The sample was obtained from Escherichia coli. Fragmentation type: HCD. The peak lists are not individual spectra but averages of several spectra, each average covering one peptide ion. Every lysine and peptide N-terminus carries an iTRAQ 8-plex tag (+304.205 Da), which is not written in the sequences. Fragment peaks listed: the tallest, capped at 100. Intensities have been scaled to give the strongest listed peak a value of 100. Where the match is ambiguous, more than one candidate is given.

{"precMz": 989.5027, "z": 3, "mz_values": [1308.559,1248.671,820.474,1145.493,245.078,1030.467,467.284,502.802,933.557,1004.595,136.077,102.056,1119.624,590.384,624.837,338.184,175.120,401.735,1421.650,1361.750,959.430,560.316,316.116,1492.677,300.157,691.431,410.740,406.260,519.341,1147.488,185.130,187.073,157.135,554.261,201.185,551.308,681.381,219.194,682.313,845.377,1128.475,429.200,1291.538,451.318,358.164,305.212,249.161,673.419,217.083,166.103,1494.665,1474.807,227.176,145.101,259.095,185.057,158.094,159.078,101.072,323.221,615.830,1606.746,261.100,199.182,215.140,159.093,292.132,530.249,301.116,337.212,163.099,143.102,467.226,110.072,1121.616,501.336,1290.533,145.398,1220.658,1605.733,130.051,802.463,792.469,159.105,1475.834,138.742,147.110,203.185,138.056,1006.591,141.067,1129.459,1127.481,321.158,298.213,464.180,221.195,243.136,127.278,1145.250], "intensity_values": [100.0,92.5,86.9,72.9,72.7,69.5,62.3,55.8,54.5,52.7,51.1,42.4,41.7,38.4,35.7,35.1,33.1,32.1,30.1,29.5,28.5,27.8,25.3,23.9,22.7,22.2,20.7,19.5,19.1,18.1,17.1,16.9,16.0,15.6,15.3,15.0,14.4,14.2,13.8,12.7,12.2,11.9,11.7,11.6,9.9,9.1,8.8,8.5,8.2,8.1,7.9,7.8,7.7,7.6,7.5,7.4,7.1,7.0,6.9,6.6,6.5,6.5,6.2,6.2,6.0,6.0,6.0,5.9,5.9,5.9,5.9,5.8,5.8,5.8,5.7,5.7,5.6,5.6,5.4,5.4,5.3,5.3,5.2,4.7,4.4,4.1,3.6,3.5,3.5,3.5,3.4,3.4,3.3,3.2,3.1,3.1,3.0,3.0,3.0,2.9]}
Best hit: TLATELADELLAIYN[Deamidated]ANYQSEYR, probability 99%
Cleavages seen: 22 of 22
Protein: Aminopeptidase N (pepN, P04825)
Protein's organism: Escherichia coli
Order not fixed by the main ion series: none
Annotation: 101.072 imm Q | 102.056 imm E | 136.077 imm Y | 157.135 int. LA-CO | 158.094 y1-NH3 | 159.078 int. AD-CO | 175.120 y1 | 185.130 int. LA | 187.073 int. AD | 199.182 int. LL-CO | 215.140 int. EL-CO | 217.083 int. SE | 227.176 int. LL | 243.136 int. EL | 245.078 int. DE | 292.132 int. YQ | 298.213 int. LLA | 300.157 int. LAD | 301.116 int. N[Deamidated]AN | 305.212 intact tag | 316.116 int. ADE | 321.158 y2-NH3 | 338.184 y2 | 358.164 int. DEL | 406.260 b1 | 429.200 int. ELAD | 464.180 int. YN[Deamidated]AN | 467.226 y3 | 501.336 b2-H2O | 519.341 b2 | 554.261 y4 | 590.384 b3 | 673.419 b4-H2O | 682.313 y5 | 691.431 b4 | 792.469 a5 | 802.463 b5-H2O | 820.474 b5 | 845.377 y6 | 933.557 b6 | 959.430 y7 | 1004.595 b7 | 1030.467 y8 | 1119.624 b8 | 1127.481 y9-H2O | 1128.475 y9-NH3 | 1129.459 y9-NH3 13C | 1145.493 y9 | 1220.658 a9 | 1248.671 b9 | 1290.533 y10-H2O | 1291.538 y10-NH3 | 1308.559 y10 | 1361.750 b10 | 1421.650 y11 | 1474.807 b11 | 1475.834 b11 13C | 1492.677 y12 | 1605.733 y13 | 1606.746 y13 13C